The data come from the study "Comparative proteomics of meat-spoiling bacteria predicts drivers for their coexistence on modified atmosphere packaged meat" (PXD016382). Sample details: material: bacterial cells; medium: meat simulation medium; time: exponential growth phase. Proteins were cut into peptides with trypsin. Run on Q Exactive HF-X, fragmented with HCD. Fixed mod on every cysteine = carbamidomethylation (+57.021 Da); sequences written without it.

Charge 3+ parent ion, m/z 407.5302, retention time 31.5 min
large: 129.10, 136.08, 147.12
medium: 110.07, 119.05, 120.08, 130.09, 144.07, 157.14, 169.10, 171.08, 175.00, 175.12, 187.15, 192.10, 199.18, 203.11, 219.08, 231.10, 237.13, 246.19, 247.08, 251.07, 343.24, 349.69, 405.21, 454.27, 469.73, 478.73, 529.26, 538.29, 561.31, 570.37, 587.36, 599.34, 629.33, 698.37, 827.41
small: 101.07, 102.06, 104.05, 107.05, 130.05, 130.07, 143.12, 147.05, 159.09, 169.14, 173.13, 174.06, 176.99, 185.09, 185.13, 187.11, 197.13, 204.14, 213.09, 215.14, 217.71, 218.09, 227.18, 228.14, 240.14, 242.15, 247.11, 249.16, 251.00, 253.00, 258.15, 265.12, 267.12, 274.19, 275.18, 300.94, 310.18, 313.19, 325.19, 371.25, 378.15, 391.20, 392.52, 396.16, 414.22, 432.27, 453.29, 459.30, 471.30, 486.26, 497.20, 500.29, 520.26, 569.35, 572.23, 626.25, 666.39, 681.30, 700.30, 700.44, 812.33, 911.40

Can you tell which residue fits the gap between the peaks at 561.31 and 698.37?
It works out to 137.06, which fits histidine (H) (residue mass 137.06).

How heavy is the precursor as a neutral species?
Neutral mass = 3 × (m/z − 1.00728) = 1219.569 Da.

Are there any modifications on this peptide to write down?
None.

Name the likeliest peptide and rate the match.
YTEEHEWVK
How sure: near certain

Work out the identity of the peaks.
m/z 102.06: imm E
m/z 110.07: imm H
m/z 129.10: y1-H2O
m/z 130.09: y1-NH3
m/z 136.08: imm Y
m/z 147.12: y1
m/z 159.09: imm W
m/z 237.13: a2
m/z 246.19: y2
m/z 247.11: b2-H2O
m/z 265.12: b2
m/z 349.69: y5^2+
m/z 378.15: EEH-H2O internal
m/z 396.16: EEH internal
m/z 405.21: y6-H2O^2+
m/z 414.22: y6^2+
m/z 432.27: y3
m/z 469.73: y7-H2O^2+
m/z 478.73: y7^2+
m/z 497.20: TEEH internal
m/z 520.26: y8-H2O^2+
m/z 529.26: y8^2+
m/z 561.31: y4
m/z 698.37: y5
m/z 827.41: y6